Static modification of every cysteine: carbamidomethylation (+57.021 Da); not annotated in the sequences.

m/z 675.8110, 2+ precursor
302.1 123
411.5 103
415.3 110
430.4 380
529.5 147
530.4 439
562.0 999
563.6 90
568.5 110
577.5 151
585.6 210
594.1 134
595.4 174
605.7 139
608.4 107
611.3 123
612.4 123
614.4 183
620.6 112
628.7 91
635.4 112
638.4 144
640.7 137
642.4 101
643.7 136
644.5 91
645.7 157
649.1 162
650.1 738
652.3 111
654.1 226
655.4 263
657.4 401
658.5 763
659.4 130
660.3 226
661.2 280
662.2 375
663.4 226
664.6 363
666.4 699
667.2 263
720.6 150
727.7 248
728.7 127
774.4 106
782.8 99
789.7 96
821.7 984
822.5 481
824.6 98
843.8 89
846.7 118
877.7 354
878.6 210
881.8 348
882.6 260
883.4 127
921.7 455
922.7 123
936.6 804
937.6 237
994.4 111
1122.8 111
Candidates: {"DLWDPFM(+15.99)PASR": "near certain, 98%"}
Precursor mass error: +0.0 ppm
Intensity explained: 39%
Bond coverage: 5 of 10
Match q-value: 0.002
Protein match: SHSP domain-containing protein (SELMODRAFT_172034, D8RJR5)
Species: Selaginella moellendorffii
Observed mass: 1349.607 Da
Cleavage: one end was not made by the enzyme
Identified fragments: 411.5: y7²⁺; 415.3: b3; 430.4: y4; 530.4: b4; 562.0: y9²⁺; 577.5: y5; 666.4: p-H2O²⁺; 774.4: b6; 821.7: y7; 822.5: y7 13C; 921.7: b7; 922.7: b7 13C; 936.6: y8; 937.6: y8 13C; 1122.8: y9

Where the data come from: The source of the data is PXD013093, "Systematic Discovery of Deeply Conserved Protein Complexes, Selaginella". Species of origin: Selaginella moellendorffii. Recorded for this sample: run type: fraction series; material: green tissue; extract: native protein extract, size exclusion chromatography; fraction: SEC fraction 30. Proteolytic enzyme: trypsin. For these measurements the instrument was Orbitrap Fusion Lumos. Expect fragment mass errors of up to 0.5 m/z.